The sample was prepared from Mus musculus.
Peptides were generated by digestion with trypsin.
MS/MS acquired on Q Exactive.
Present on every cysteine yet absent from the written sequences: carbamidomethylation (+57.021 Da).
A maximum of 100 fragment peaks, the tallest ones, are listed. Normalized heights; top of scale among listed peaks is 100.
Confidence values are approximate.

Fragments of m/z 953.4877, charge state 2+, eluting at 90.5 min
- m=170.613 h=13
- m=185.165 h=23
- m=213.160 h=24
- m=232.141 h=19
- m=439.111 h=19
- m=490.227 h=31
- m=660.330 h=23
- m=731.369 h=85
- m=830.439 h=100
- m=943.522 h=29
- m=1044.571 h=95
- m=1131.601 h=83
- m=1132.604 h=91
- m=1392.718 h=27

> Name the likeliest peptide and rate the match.
VLADDNFSTIVAAVEEGR (90%)

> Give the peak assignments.
185.165 a2; 213.160 b2; 232.141 y2; 490.227 y4; 660.330 y6; 731.369 y7; 830.439 y8; 943.522 y9; 1044.571 y10; 1131.601 y11; 1132.604 y11 13C; 1392.718 y13

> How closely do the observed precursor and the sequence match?
Against the calculated m/z of 953.4813, the error is +6.8 ppm.

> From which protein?
Sarcoplasmic/endoplasmic reticulum calcium ATPase 1 (Atp2a1, Q8R429), residues 734 to 751; the same sequence is also encoded elsewhere (other genes: 1).